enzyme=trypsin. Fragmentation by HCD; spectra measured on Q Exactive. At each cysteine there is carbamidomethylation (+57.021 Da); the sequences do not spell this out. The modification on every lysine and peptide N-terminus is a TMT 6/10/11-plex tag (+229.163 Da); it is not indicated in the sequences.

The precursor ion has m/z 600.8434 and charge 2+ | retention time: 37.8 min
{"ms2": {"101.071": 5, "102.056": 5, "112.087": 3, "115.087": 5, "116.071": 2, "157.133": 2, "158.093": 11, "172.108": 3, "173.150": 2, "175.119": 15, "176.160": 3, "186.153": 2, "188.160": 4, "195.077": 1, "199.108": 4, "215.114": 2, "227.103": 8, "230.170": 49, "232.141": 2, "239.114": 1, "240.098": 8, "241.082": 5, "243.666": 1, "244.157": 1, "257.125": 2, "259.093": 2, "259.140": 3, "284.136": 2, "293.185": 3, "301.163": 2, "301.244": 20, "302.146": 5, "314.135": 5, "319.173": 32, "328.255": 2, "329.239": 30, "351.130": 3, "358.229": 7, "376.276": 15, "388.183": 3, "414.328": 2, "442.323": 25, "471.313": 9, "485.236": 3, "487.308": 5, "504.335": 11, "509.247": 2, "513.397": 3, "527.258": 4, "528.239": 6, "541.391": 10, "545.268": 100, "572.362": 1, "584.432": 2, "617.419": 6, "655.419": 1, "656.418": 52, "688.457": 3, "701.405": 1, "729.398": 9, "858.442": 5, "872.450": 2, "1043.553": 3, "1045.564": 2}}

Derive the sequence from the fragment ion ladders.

Neutral precursor mass: 1199.672 Da, from m/z 600.8434 at charge 2+.

Series: y; read from: C-terminus; start: water plus a proton (19.018):
y1 175.119: +156.101 = R
y2 232.141: +57.022 = G
y3 319.173: +87.032 = S
y5 545.268: +226.095 = maybe E + P; order not shown
y? 872.450: +327.182 = an unread stretch
From: last y ion; to: whole peptide (MH+); difference: 328.23 = V with the terminal +229.16

b ions read from the N-terminal end; the starting point is a proton (1.007):
b1 329.239: +328.232 = V with the terminal +229.16
b2 442.323: +113.084 = L/I
b3 541.391: +99.068 = V
b4 656.418: +115.027 = D

So far the sequence reads VLVD<gap 226.095>SGR, with masses in place of the unread parts. Leu and Ile weigh the same, so both are written L.

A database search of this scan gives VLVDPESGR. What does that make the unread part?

Gap 226.095 -> PE (226.095)
Its calculated mass is 1199.671 Da, and the precursor gives 1199.672.

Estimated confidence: 0.99
Marked peaks:
mz,ion
102.056,imm. E
112.087,imm. R-NH3
158.093,y1-NH3
175.119,y1
199.108,internal-PE-CO
215.114,y2-NH3
227.103,internal-PE
230.170,cleaved tag
232.141,y2
301.163,y3-H2O
301.244,a1
302.146,y3-NH3
314.135,internal-PES
319.173,y3
329.239,b1
414.328,a2
442.323,b2
513.397,a3
527.258,y5-H2O
528.239,y5-NH3
541.391,b3
545.268,y5
656.418,b4
872.450,y8